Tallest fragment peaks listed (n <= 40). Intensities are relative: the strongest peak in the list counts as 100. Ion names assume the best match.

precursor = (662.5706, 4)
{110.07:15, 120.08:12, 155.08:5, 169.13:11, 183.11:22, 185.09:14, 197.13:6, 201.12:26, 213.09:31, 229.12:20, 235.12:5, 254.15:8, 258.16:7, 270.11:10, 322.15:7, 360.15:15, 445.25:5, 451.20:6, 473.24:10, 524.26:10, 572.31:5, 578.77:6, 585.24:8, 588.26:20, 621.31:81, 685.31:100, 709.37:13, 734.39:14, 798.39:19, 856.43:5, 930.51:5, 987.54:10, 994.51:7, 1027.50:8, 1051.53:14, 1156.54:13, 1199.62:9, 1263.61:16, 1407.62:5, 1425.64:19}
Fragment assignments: {"y2 +M(ox)R": 322.15, "y3 +E": 451.20, "y5 +PH": 685.31, "y6 +L": 798.39, "y8 +PV": 994.51, "y9 +G": 1051.53, "y11 +PD": 1263.61, "b2 +LD": 229.12, "y2-CH4SO": 258.16, "y4-CH4SO": 524.26, "y5-CH4SO": 621.31, "y6-CH4SO": 734.39, "y8-CH4SO": 930.51, "y9-CH4SO": 987.54, "y11-CH4SO": 1199.62, "a2": 201.12, "internal GP": 155.08, "internal PV-CO": 169.13, "internal DP-CO": 185.09, "internal PV": 197.13, "internal DP": 213.09, "internal GPV": 254.15, "internal PDG": 270.11, "internal PDF": 360.15, "internal PDFL": 473.24, "internal PDFLV": 572.31, "internal PDFLVH": 709.37, "immonium H": 110.07, "immonium F": 120.08}
Interpretation: LDPDFLVHFGNEPDGPVLPHEM(ox)R
How sure: 0.90
Formula: C119H175N31O36S
Error: -0.1 ppm
Bonds covered: 8 of 22
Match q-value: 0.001
Residues the ladder does not order: L1-D2, P3-E12, P13-D14, P16-V17, P19-H20, M22-R23

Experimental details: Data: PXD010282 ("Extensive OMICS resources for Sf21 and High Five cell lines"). Species in the dataset: Spodoptera frugiperda and Trichoplusia ni. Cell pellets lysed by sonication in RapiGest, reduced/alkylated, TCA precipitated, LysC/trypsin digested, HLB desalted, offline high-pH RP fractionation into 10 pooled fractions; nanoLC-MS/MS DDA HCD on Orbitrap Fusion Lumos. Recorded for this sample: strain: Sf21; material: cells; extract: tryptic peptides, high pH reversed-phase prefractionated; method: MaxQuant Andromeda peak list, HCD FTMS. Proteolysis: trypsin. Fragment m/z values are singly charged equivalents where a charge could be assigned, and as recorded otherwise.